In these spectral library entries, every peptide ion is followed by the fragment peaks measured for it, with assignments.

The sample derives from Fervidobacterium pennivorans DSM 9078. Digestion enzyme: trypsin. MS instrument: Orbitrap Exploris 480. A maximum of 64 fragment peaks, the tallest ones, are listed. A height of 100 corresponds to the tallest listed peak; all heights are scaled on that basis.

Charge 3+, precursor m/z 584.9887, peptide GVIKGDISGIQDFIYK
120.08 <96>(imm. F)  129.10 <100>(a2)  130.09 <16>(y1-17)  133.04 <7>  136.08 <31>(imm. Y)
140.25 <7>  143.12 <34>(internal-GI-28)  147.11 <24>(y1)  157.10 <6>(b2)  171.11 <7>(internal-GI)
175.12 <8>  185.16 <10>  201.12 <10>(internal-IS)  211.14 <8>  215.14 <9>
216.10 <8>(internal-QD-28)  219.15 <8>(b5-18^2)  226.54 <74>  226.57 <19>  227.10 <8>
242.19 <6>(a3)  244.09 <11>(internal-QD)  260.20 <7>  263.10 <8>(internal-DF)  310.18 <42>(y2)
328.21 <9>  356.15 <9>  376.19 <11>(internal-DFI)  376.72 <8>(b8-18^2)  391.16 <24>(internal-QDF)
398.21 <6>(y6-18^2)  414.23 <9>(b9^2)  423.26 <13>(y3)  459.22 <7>  486.24 <7>
501.26 <6>  548.29 <11>  552.24 <7>  557.36 <11>  558.29 <17>
570.33 <33>(b6)  588.33 <7>  589.33 <10>  594.31 <12>  603.31 <14>
645.85 <7>  646.36 <7>  671.37 <11>  683.41 <11>(b7)  685.35 <22>(y5)
718.39 <10>  754.43 <6>  775.41 <41>  784.41 <7>  796.39 <23>(y6-17)
800.49 <7>  809.46 <6>(b9-18)  813.41 <46>(y6)  814.42 <18>  815.41 <7>
827.46 <32>(b9)  874.48 <7>  940.54 <10>(b10)  983.51 <13>(y8)
Confidence in the match: secure

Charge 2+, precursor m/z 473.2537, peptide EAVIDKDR
120.08 <8>  127.09 <5>  129.10 <31>  130.09 <8>  136.08 <9>
143.12 <9>(internal-AV-28)  147.11 <11>  155.08 <17>  158.09 <4>(y1-17)  171.11 <8>(internal-AV)
173.09 <38>(a2)  175.12 <48>(y1)  178.05 <15>  183.08 <16>(b2-18)  183.15 <19>
185.16 <19>(internal-VI-28)  189.09 <6>  191.09 <13>  199.11 <9>  199.18 <4>
201.09 <67>(b2)  211.14 <11>  213.16 <6>(internal-VI)  215.10 <5>  215.14 <5>
219.08 <12>  226.12 <6>  226.53 <7>  226.57 <12>  227.10 <43>
254.15 <15>  262.94 <7>  263.14 <9>  282.15 <11>(b3-18)  290.15 <9>(y2)
296.92 <11>  300.15 <11>(b3)  303.21 <26>  312.19 <9>  318.15 <10>
323.68 <22>(y5^2)  373.21 <24>(y6^2)  374.17 <19>  408.73 <12>(y7^2)  418.24 <49>(y3)
441.78 <28>  442.28 <16>  464.25 <31>(p-18^2)  516.24 <6>(y4-17)  517.31 <5>
522.26 <5>  533.27 <100>(y4)  557.79 <5>  591.28 <5>  622.31 <5>
629.33 <5>(y5-17)  630.40 <22>  646.35 <96>(y5)  729.46 <12>  745.42 <38>(y6)
800.50 <5>  810.48 <5>  816.46 <7>(y7)  832.47 <6>
Confidence in the match: secure

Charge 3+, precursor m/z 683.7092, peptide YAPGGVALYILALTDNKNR
120.08 <16>  127.09 <16>  129.10 <19>  130.07 <6>  136.08 <66>(imm. Y)
141.10 <17>  147.11 <8>  155.08 <12>  159.09 <15>  169.10 <20>
173.13 <11>  174.06 <7>  175.12 <9>(y1)  183.15 <25>  186.12 <100>
201.12 <8>  207.11 <40>(a2)  211.14 <9>  212.10 <16>(internal-PGG)  214.12 <20>(internal-GGV)
226.15 <8>  226.55 <39>  235.11 <15>(b2)  244.17 <38>  283.18 <22>
311.17 <18>(internal-PGGV)  331.20 <10>  348.19 <8>(internal-ALY)  382.21 <14>(internal-PGGVA)  386.22 <10>
428.10 <32>  467.30 <7>  470.22 <8>  495.30 <16>(internal-PGGVAL)  522.79 <7>(y9^2)
531.30 <15>(y4)  605.67 <17>(y17^3)  637.34 <7>  646.32 <10>(y5)  658.35 <30>
660.87 <8>(y11^2)  717.41 <8>(y12^2)  747.37 <38>(y6)  750.43 <8>  752.93 <12>(y13^2)
753.42 <14>(y13^2 13C)  771.44 <20>  830.98 <7>(y15^2)  831.47 <8>  859.48 <16>(y16^2)
860.00 <11>  860.46 <39>(y7)  892.46 <6>(b9)  908.01 <9>(y17^2)  908.51 <11>(y17^2 13C)
931.49 <52>(y8)  972.57 <7>  1044.57 <41>(y9)  1046.57 <9>  1155.59 <6>
1157.67 <17>(y10)  1320.73 <21>(y11)  1321.72 <10>  1433.79 <6>(y12)
Confidence in the match: secure

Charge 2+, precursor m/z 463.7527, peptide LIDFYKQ
120.08 <28>(imm. F)  129.10 <100>  130.05 <5>(y1-17)  130.07 <2>  130.09 <5>
136.08 <72>(imm. Y)  143.12 <2>  147.08 <9>(y1)  147.11 <8>  159.09 <3>
169.10 <3>  171.15 <23>  175.12 <9>  179.05 <5>  183.11 <6>
186.12 <14>  199.15 <7>  199.18 <74>(a2)  201.12 <7>  226.53 <4>
226.56 <22>  227.18 <10>(b2)  229.12 <10>  233.16 <2>  235.11 <9>
240.13 <2>  247.14 <4>  249.16 <2>  255.15 <4>  258.15 <3>(y2-17)
263.10 <18>  272.17 <3>  275.14 <3>  275.17 <29>(y2)  276.10 <4>
283.14 <4>  292.17 <29>  310.18 <5>  342.20 <5>(b3)  372.23 <3>
376.18 <6>(internal-IDF)  381.15 <2>  403.23 <5>  426.17 <5>(internal-DFY)  438.24 <8>(y3)
446.21 <2>  496.24 <3>  499.30 <9>  500.29 <2>  550.29 <9>
585.31 <5>  598.37 <10>  609.32 <2>  683.31 <3>(y5-17)  697.44 <8>
700.33 <17>(y5)  729.37 <3>  756.39 <2>  792.43 <2>  812.46 <7>
813.44 <6>  814.42 <3>  899.45 <3>  907.45 <11>
Confidence in the match: probable

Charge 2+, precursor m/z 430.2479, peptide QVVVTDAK
129.07 <4>  129.10 <72>(y1-18)  130.09 <23>(y1-17)  136.08 <6>  138.09 <4>
147.11 <47>(y1)  149.04 <7>  155.12 <8>  171.15 <20>(internal-VV-28)  182.13 <52>
183.11 <56>  185.16 <29>  199.14 <16>(internal-VV)  200.14 <71>(a2)  201.12 <11>(y2-17)
204.13 <9>  208.95 <8>  210.12 <30>(b2-18)  211.11 <6>(b2-17)  213.16 <15>
215.14 <17>  217.08 <8>(internal-TD)  218.15 <100>(y2)  226.55 <27>  228.13 <20>(b2)
244.17 <9>  246.13 <6>  261.15 <19>  282.18 <6>  288.12 <7>(internal-TDA)
298.14 <4>  309.19 <20>(b3-18)  310.17 <10>  316.15 <8>(y3-17)  317.14 <8>
332.19 <4>  333.18 <20>(y3)  342.02 <10>  344.98 <4>  359.03 <13>
360.03 <32>  360.22 <17>  361.03 <16>  387.19 <8>(internal-VTDA)  393.74 <4>
402.23 <44>  408.26 <8>(b4-18)  416.21 <5>(y4-18)  421.24 <30>(p-18^2)  434.22 <61>(y4)
473.31 <7>  486.26 <4>  515.29 <3>  533.29 <58>(y5)  544.36 <5>
548.27 <12>  624.33 <33>(b6-18)  630.41 <5>  632.36 <56>(y6)  647.33 <23>
695.37 <5>(b7-18)  731.43 <6>(y7)  760.42 <9>  814.46 <4>
Confidence in the match: secure